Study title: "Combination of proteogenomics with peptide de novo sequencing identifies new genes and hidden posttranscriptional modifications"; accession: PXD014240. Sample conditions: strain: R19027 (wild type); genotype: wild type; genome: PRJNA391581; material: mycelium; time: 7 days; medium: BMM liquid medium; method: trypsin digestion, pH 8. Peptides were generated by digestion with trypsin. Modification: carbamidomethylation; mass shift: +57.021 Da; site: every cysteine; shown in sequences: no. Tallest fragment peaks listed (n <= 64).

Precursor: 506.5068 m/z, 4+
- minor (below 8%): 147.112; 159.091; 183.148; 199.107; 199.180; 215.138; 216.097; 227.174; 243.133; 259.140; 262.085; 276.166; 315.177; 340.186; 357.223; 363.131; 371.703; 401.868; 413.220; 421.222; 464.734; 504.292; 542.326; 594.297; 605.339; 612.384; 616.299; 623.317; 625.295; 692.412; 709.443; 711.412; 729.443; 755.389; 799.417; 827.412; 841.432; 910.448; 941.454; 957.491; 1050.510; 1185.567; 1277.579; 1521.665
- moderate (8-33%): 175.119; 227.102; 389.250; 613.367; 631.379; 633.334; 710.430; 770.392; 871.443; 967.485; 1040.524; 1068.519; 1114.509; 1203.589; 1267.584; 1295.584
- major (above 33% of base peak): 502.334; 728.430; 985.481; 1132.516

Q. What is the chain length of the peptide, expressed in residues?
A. 17 residues in total.

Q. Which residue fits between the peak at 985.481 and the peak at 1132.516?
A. A difference of 147.035 is observed; it matches methionine (M) with oxidation, residue mass 147.035.

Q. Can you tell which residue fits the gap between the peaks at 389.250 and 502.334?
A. The separation is 113.084, consistent with leucine or isoleucine (L/I) at residue mass 113.084.

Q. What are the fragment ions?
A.
175.119  y1
276.166  y2
389.250  y3
502.334  y4
631.379  y5
728.430  y6
357.223  b3
504.292  b4
633.334  b5
770.392  b6
871.443  b7
464.734  b8(2+)
985.481  b9
1132.516  b10
1295.584  b11
1521.665  b13
259.140  y2-NH3
613.367  y5-H2O
910.448  b8-H2O
1068.519  b10-CH4SO
1114.509  b10-H2O
1277.579  b11-H2O
605.339  a5
957.491  a9
1267.584  a11
199.107  internal PE-CO
199.180  internal LI-CO
215.138  internal IT
216.097  internal TGG
227.102  internal PE
227.174  internal LI
243.133  internal EL
262.085  internal GGM[+15.9949]
340.186  internal PEL
363.131  internal TGGM[+15.9949]

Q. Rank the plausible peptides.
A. RSLFEHTGGM[+15.9949]YPELITR (prob. 0.99)

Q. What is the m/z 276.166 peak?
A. The peak at m/z 276.166 is y2: the last 2 residues (TR), charge 1+.

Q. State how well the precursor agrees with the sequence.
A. Expected m/z 506.5071; deviation -0.6 ppm.

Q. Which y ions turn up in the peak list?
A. y1, y2, y3, y4, y5 and y6.

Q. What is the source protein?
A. GTP cyclohydrolase II (SMACR_07018, A0A8S8ZCW7), residues 282 to 298.